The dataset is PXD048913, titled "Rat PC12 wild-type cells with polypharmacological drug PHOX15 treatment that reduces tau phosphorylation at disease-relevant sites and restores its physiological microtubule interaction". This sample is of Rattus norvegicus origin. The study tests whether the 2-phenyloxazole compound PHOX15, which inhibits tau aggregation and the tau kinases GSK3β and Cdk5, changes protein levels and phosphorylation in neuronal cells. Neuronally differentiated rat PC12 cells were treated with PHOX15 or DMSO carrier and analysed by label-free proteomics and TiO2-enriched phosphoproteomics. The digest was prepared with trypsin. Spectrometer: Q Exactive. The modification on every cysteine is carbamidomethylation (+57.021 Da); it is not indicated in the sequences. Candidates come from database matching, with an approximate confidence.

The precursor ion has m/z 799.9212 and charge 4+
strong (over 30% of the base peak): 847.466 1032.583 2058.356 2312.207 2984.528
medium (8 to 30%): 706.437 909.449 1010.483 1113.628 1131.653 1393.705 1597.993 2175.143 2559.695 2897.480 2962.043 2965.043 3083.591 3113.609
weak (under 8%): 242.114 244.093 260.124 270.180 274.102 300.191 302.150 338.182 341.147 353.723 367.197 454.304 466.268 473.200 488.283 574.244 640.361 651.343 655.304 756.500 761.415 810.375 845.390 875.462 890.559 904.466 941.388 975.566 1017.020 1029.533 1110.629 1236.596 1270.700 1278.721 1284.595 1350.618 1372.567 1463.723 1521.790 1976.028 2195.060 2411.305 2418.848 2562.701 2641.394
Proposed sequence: IVSGEAQTVHVTPENLQDFVGKPVFTVER - 0.99
Mods: none; Calculated mass: 3195.6564 Da; Error: -0.2 ppm; Bond coverage: 14 of 28; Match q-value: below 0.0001; Protein: Lon protease homolog, mitochondrial (Lonp1, Q924S5); Protein's organism: Rattus norvegicus; Measured neutral mass: 3195.656 Da
Explained peaks: 651.34 y5; 847.47 y7 +PV; 975.57 y8 +K; 488.28 y8^2; 1032.58 y9 +G; 1131.65 y10 +V; 1278.72 y11 +F; 1521.79 y13 +QD; 761.42 y13^2; 2175.14 y19; 2312.21 y20 +H; 2411.31 y21 +V; 904.47 y24^3 +AQT; 2897.48 y26 +GE; 2984.53 y27 +S; 3083.59 y28 +V; 300.19 b3 +IVS; 367.20 y6-NH3^2; 1113.63 y10-H2O; 1029.53 y18-H2O^2; 244.09 internal-EN; 274.10 internal-SGE; 338.18 internal-TVH; 341.15 internal-PEN